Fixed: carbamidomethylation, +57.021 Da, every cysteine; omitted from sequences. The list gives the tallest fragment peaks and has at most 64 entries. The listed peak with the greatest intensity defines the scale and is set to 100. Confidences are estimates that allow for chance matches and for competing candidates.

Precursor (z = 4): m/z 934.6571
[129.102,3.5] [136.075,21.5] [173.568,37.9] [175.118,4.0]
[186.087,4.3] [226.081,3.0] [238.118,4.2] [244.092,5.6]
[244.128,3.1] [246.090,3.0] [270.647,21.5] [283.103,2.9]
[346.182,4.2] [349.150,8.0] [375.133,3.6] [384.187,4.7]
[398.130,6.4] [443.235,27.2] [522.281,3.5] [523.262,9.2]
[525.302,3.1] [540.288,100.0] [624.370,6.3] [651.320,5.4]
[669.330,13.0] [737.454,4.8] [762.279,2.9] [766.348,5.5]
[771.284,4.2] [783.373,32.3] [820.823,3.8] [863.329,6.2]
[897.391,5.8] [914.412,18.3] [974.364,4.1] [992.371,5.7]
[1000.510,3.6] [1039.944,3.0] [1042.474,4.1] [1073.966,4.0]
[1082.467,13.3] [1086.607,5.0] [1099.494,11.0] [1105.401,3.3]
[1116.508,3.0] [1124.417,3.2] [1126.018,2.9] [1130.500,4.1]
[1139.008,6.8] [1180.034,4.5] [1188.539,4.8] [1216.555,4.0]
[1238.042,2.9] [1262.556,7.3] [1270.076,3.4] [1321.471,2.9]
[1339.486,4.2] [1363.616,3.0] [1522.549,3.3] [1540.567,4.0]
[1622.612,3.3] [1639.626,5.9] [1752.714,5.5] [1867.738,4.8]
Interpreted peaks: 175.118 y1 +R | 346.182 y3 +GN | 443.235 y4 +P | 540.288 y5 +P | 270.647 y5(2+) | 669.330 y6 +E | 783.373 y7 +N | 914.412 y8 +M | 1042.474 y9 +Q | 1099.494 y10 +G | 1262.556 y11 +Y | 863.329 b7 | 992.371 b8 +E | 1339.486 b11 +MTD | 1540.567 b13 +SN | 1639.626 b14 +V | 1752.714 b15 +I | 1867.738 b16 +D | 523.262 y5-NH3 | 651.320 y6-H2O | 766.348 y7-NH3 | 897.391 y8-NH3 | 1082.467 y10-NH3 | 1363.616 y24-H2O(2+) | 283.103 b3-H2O | 398.130 b4-H2O | 974.364 b8-H2O | 1105.401 b9-H2O | 1321.471 b11-H2O | 1522.549 b13-H2O | 1622.612 b14-NH3 | 1139.008 b20-H3PO4(2+) | 1188.539 b21-H3PO4(2+) | 1270.076 b22-H3PO4(2+) | 186.087 GQ internal | 226.081 NE-H2O internal | 244.092 NE internal | 244.128 DK internal | 246.090 MN internal | 349.150 YGQ internal | 375.133 MNE internal | 136.075 imm Y
Top candidate: EGNDFYHEMTDSNVIDKVS[+79.9663]LVYGQMNEPPGNR
Match confidence: secure
Other possibilities: -
Elemental formula: C156H236N43O58PS2; Theoretical neutral mass: 3734.6018 Da; Precursor mass error: -0.7 ppm; Explained intensity: 78%; Residues the ladder does not order: E1-H7, M9-D11, S12-N13, K17-V21, G30-N31

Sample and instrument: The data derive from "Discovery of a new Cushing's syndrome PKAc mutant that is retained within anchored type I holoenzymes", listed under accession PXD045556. The study covers Escherichia coli and Homo sapiens. Experimental condition: material: purified recombinant PKA catalytic subunit; genotype: PKAc W196G; method: nano-LC C18, Orbitrap Fusion, HCD DDA.